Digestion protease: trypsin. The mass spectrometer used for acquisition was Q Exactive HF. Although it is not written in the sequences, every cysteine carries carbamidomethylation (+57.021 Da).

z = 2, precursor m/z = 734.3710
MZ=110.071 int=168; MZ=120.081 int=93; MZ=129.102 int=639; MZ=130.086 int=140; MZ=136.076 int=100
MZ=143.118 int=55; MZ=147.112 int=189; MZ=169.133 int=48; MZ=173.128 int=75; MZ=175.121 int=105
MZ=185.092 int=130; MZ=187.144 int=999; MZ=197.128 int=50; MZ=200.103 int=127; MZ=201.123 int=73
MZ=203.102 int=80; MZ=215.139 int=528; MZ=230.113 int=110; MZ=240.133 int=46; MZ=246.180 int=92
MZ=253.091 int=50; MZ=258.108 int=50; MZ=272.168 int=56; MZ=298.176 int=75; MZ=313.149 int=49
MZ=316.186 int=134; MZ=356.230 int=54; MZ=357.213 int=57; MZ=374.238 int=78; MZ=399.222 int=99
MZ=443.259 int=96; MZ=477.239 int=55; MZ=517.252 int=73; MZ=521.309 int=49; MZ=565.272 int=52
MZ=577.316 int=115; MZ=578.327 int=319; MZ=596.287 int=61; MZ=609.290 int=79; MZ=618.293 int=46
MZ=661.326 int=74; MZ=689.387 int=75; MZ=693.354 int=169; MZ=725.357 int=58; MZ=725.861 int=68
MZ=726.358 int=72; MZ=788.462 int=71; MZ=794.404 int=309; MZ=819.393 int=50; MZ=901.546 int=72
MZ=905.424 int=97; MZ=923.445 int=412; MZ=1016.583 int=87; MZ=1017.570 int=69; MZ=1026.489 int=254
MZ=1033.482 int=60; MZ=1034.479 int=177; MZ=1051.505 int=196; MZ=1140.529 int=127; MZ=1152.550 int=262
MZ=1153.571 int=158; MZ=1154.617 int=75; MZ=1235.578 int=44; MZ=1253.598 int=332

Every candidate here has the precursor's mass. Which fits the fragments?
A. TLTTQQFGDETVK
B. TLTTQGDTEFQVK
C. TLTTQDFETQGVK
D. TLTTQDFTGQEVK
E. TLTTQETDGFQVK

Best fit: E

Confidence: very high
Explained peaks: a2 = 187.14; y1-H2O = 129.10; b2 = 215.14; y8 = 923.45; y11 = 1253.60; y5 = 578.33; y7 = 794.40; y10 = 1152.55; y9 = 1051.51; y1 = 147.11; y9-NH3 = 1034.48; y6 = 693.35; y1-NH3 = 130.09; b3 = 316.19; int. TT-H2O = 185.09; int. TQ = 230.11; b4-H2O = 399.22; imm. F = 120.08; y2 = 246.18; int. TT = 203.10; y3 = 374.24; b3-H2O = 298.18; y9-H2O²⁺ = 517.25; parent-NH3²⁺ isotope = 726.36; parent-NH3²⁺ = 725.86; y9-H2O = 1033.48; parent-H2O²⁺ = 725.36; y3-NH3 = 357.21; y3-H2O = 356.23; b2-H2O = 197.13; int. QE = 258.11; y4 = 521.31; y11-H2O²⁺ = 618.29; y11-H2O = 1235.58